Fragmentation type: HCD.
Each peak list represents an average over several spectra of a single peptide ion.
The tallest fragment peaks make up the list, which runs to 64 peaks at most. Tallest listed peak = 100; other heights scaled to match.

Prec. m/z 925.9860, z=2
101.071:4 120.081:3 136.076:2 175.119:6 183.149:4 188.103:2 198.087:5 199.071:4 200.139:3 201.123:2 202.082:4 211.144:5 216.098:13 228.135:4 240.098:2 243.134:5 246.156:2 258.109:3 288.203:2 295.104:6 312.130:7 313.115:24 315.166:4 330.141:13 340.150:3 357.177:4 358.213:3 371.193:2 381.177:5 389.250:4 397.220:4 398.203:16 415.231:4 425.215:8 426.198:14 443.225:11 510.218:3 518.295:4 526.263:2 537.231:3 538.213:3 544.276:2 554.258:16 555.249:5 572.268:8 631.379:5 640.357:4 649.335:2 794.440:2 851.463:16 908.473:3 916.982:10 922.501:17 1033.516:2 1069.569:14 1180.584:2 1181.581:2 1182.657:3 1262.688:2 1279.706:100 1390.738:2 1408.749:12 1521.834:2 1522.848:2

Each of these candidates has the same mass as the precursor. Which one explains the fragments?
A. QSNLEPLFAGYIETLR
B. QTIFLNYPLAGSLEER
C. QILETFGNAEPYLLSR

Pick A, QSNLEPLFAGYIETLR. Matched b and y ions: 18 for A, 1 for B and 1 for C.

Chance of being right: 99%
Labelled peaks: [(101.071, "a1"), (120.081, "immonium F"), (136.076, "immonium Y"), (175.119, "y1"), (183.149, "int(PL-CO)"), (188.103, "a2"), (198.087, "b2-H2O"), (199.071, "b2-NH3"), (200.139, "int(NL-CO)"), (202.082, "int(SN)"), (211.144, "int(PL)"), (216.098, "b2"), (228.135, "int(NL)"), (243.134, "int(LE)"), (288.203, "y2"), (312.130, "b3-H2O"), (313.115, "b3-NH3"), (315.166, "int(SNL)"), (330.141, "b3"), (357.177, "int(NLE)"), (358.213, "int(PLF)"), (389.250, "y3"), (415.231, "a4"), (425.215, "b4-H2O"), (426.198, "b4-NH3"), (443.225, "b4"), (518.295, "y4"), (544.276, "a5"), (554.258, "b5-H2O"), (572.268, "b5"), (631.379, "y5"), (640.357, "y11^2"), (649.335, "int(PLFAGY)"), (794.440, "y6"), (851.463, "y7"), (916.982, "precursor-H2O^2"), (922.501, "y8"), (1069.569, "y9"), (1182.657, "y10"), (1262.688, "y11-NH3"), (1279.706, "y11"), (1390.738, "y12-H2O"), (1408.749, "y12"), (1521.834, "y13"), (1522.848, "y13+i")]